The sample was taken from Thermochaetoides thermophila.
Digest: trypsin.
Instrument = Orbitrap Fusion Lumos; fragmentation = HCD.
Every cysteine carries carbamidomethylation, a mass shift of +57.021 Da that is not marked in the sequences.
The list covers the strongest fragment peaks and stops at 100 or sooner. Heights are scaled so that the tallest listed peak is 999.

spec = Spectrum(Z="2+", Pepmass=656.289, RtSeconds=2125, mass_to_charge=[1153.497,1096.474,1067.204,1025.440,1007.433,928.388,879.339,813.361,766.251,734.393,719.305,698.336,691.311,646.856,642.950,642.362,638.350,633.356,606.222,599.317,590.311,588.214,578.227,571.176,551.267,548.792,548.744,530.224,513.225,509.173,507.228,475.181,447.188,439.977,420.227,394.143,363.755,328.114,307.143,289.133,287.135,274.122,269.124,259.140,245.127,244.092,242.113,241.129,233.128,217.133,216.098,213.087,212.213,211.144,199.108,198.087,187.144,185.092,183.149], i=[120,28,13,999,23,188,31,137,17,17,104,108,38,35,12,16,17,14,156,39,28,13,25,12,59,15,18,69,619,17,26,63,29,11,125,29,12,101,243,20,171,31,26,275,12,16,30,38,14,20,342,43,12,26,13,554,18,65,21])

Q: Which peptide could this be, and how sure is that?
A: ASGAPDDFMICK
Certainty: high
Not ruled out: none

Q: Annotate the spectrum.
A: 307.143 y2, 420.227 y3, 551.267 y4, 698.336 y5, 813.361 y6, 928.388 y7, 1025.440 y8, 513.225 y8^2+, 1096.474 y9, 548.744 y9^2+, 1153.497 y10, 216.098 b3, 287.135 b4, 289.133 y2-18, 1007.433 y8-18, 198.087 b3-18, 269.124 b4-18, 259.140 a4, 185.092 internal-PD-28, 213.087 internal-PD, 274.122 internal-IC, 328.114 internal-PDD, 394.143 internal-DFM, 475.181 internal-PDDF, 507.228 internal-DFMI, 509.173 internal-DDFM, 606.222 internal-PDDFM, 719.305 internal-PDDFMI

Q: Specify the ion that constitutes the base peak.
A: The identity of the m/z 1025.440 peak is y8: the last 8 residues (PDDFMICK), charge 1+.

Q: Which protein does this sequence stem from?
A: Uncharacterized protein (CTHT_0029880, G0S8H3, Chaetomium thermophilum), residues 470 to 481.